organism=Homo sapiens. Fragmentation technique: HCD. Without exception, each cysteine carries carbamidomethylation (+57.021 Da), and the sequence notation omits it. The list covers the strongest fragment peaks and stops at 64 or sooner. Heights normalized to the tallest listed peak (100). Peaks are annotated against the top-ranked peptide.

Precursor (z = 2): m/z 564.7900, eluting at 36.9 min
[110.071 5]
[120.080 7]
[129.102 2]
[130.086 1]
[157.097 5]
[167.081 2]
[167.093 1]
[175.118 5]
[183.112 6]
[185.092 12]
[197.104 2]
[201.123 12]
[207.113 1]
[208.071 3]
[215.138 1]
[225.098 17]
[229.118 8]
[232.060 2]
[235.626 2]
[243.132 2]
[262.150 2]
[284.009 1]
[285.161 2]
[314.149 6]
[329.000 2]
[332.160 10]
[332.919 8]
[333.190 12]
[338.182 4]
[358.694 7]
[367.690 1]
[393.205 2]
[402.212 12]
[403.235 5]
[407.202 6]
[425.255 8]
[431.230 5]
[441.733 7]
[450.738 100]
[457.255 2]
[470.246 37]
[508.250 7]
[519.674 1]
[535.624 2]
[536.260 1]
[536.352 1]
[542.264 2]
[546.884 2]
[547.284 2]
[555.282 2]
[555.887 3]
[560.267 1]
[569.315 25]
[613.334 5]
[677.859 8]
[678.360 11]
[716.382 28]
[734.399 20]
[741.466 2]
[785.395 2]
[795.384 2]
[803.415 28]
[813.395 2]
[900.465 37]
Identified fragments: [(175.118, "y1"), (262.150, "y2"), (333.190, "y3"), (470.246, "y4"), (569.315, "y5"), (285.161, "y5^2+"), (716.382, "y6"), (358.694, "y6^2+"), (803.415, "y7"), (402.212, "y7^2+"), (900.465, "y8"), (450.738, "y8^2+"), (508.250, "y9^2+"), (229.118, "b2"), (560.267, "b5"), (785.395, "y7-18"), (393.205, "y7-18^2+"), (441.733, "y8-18^2+"), (542.264, "b5-18"), (201.123, "a2"), (157.097, "internal PS-28"), (167.081, "internal PS-18"), (185.092, "internal PS"), (314.149, "internal PSF-18"), (332.160, "internal PSF"), (431.230, "internal PSFV"), (110.071, "H immonium"), (120.080, "F immonium")]
Proposed peptide: LDPSFVHASR - 90%
Modified residues: none; Mass error: -6.1 ppm; Backbone bonds with an ion: 9 of 9; Taxon: Homo sapiens; Order taken from the database: none